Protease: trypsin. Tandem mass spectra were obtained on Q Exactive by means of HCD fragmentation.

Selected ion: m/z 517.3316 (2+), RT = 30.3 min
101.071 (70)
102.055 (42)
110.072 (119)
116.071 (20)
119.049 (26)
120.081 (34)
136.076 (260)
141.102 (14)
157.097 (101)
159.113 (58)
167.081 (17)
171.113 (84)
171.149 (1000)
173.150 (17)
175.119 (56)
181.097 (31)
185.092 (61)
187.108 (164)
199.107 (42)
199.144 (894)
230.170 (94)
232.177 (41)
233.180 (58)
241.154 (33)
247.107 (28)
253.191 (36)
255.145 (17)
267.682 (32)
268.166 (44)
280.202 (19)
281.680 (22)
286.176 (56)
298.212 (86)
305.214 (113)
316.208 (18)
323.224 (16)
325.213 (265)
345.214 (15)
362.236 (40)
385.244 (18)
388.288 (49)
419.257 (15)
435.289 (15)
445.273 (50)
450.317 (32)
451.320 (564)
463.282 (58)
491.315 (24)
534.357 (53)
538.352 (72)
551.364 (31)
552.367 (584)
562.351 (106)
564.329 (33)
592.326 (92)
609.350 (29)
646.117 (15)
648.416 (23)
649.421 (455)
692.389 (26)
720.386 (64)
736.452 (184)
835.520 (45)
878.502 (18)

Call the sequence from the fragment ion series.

With a charge of 2+, the precursor at m/z 517.3316 amounts to 1032.649 Da as a neutral molecule.

y ions: C-terminus first, starting mass water plus a proton (19.018):
y1 451.320: +432.302 = K(+304.21)
y2 552.367: +101.047 = T
y3 649.421: +97.054 = P
y4 736.452: +87.031 = S
y5 835.520: +99.068 = V
Difference between MH+ and the last y ion: 198.14 = tentatively V + V

b series (read from the N-terminus; start 1.007, a proton):
b2 199.144: +198.137 = tentatively V + V
b3 298.212: +99.068 = V
b4 385.244: +87.032 = S
From the final b ion to the whole peptide (MH+ minus water): 630.40 = an unassigned stretch

Combined: [198.137]VSPTK(tmtpro). These steps give only the mass of each gap.

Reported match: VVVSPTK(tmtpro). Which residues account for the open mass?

- VV: calculated 198.137, observed 198.137
The whole peptide comes to 1032.650 Da, against 1032.649 measured.

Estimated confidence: near certain, 98%
Identified fragments:
internal-SP-CO: 157.097
internal-VS-CO: 159.113
internal-SP-H2O: 167.081
internal-PT-CO: 171.113
a_2: 171.149
internal-PT-H2O: 181.097
internal-SP: 185.092
internal-VS: 187.108
internal-PT: 199.107
b_2: 199.144
internal-VVS-H2O: 268.166
b_3-H2O: 280.202
internal-VVS: 286.176
b_3: 298.212
whole tag: 305.214
b_4: 385.244
y_1: 451.320
y_2-H2O: 534.357
y_2: 552.367
y_3: 649.421
y_4: 736.452
y_5: 835.520